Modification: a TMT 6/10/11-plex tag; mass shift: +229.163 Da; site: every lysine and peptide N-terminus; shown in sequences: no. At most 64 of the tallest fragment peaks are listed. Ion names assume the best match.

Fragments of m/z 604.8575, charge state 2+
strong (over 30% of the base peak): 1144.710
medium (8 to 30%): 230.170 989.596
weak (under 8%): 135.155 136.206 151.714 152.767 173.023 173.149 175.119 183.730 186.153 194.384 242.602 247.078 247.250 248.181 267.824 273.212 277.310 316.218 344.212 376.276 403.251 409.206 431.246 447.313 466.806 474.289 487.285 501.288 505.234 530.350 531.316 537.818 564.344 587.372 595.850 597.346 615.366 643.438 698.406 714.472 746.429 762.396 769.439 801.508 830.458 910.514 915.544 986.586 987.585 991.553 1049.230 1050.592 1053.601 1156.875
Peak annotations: y1 at 376.276; y2 at 447.313; b1 at 344.212; b2 at 431.246; b4 at 615.366; b5 at 762.396; y3-64 at 530.350; y4-64 at 643.438; y5-64 at 714.472; y6-64 at 801.508; b5-64 at 698.406; b6-64 at 769.439; a1 at 316.218; a2 at 403.251; a3 at 474.289; a4 at 587.372; p-18^2 at 595.850; tag ion at 230.170
Interpretation: NSALM[Oxidation]AK
Probability: 0.98
Mods: oxidation on M5
Chemical formula: C46[13C]8H95N11[15N]2O15S
Monoisotopic mass: 1207.7000 Da
Share of listed intensity explained: 28%
Bonds covered: 5 of 6
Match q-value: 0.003
Species: Canis lupus
Neutral mass: 1207.700 Da
Residues whose order the peaks leave open: A3-L4

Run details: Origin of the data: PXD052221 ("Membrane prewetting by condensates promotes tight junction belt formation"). Source organism: Canis lupus familiaris. Experimental condition: strain: MDCK-II. The protein sample was treated with trypsin for digestion. MS instrument: Orbitrap Fusion Lumos.